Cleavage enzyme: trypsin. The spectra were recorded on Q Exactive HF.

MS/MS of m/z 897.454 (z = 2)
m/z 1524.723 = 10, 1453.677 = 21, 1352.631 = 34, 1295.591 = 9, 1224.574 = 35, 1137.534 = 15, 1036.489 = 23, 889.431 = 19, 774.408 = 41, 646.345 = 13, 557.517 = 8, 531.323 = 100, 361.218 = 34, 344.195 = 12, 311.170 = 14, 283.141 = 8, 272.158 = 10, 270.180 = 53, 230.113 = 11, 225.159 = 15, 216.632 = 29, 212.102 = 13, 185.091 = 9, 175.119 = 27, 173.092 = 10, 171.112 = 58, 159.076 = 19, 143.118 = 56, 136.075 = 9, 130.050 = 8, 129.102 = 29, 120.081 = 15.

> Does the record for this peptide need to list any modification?
No modifications to list.

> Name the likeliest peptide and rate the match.
GIVATGASTFDQDGISVR
Estimated confidence: 0.99

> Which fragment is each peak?
531.323  y5
171.112  b2
143.118  a2
270.180  b3
774.408  y7
1224.574  y11
361.218  y3
1352.631  y13
175.119  y1
1036.489  y9
1453.677  y14
159.076  int TG
889.431  y8
120.081  immonium F
1137.534  y10
646.345  y6
212.102  int ATG-H2O
344.195  y3-NH3
230.113  int ATG
1524.723  y15
173.092  int AT
272.158  int VAT
1295.591  y12

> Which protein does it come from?
VWFA domain-containing protein (CNMCM8927_001966, A0AAN6BKZ5, Aspergillus lentulus), residues 341 to 358; it is shared, with other genes numbering 4.

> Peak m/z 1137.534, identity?
That's y10 at m/z 1137.534, in other words the last 10 residues (TFDQDGISVR), charge 1+.

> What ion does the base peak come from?
Identity of m/z 531.323: y5 - the last 5 residues (GISVR), charge 1+.